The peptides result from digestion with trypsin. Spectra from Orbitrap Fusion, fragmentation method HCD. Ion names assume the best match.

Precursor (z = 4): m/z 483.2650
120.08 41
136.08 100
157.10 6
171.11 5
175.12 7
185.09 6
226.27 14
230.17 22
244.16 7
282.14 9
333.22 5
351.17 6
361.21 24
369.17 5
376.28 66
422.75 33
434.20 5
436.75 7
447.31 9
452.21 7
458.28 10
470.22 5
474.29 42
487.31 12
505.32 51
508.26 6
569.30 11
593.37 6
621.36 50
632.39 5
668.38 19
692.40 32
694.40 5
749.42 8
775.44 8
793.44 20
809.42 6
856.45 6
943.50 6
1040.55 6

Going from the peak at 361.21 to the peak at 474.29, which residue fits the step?
Subtraction gives 113.08, which matches the residue mass of leucine or isoleucine (L/I) (113.08).

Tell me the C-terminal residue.
K (lysine).

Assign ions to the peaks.
120.08 (imm. F); 136.08 (imm. Y); 157.10 (int(PS-28)); 185.09 (int(PS)); 230.17 (intact tag); 244.16 (y2-18^2); 282.14 (int(PPS)); 333.22 (a1); 361.21 (b1); 369.17 (int(PPSS)); 376.28 (y1); 470.22 (int(PPSST)); 474.29 (b2); 487.31 (y2-18); 505.32 (y2); 569.30 (y8^2); 593.37 (a3); 621.36 (b3); 668.38 (y3); 692.40 (b4); 775.44 (b5-18); 793.44 (b5); 856.45 (y5); 943.50 (y6); 1040.55 (y7)

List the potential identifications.
[+229.1629]-MLFATPPSSTYEK[+229.1629]
ID confidence: confident, 99%

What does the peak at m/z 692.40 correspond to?
Peak at m/z 692.40, assigned b4: the first 4 residues (MLFA), charge 1+.

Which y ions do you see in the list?
y1, y2, y3, y5, y6, y7 and y8.

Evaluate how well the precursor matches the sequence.
Expected m/z 483.2654; deviation -0.7 ppm.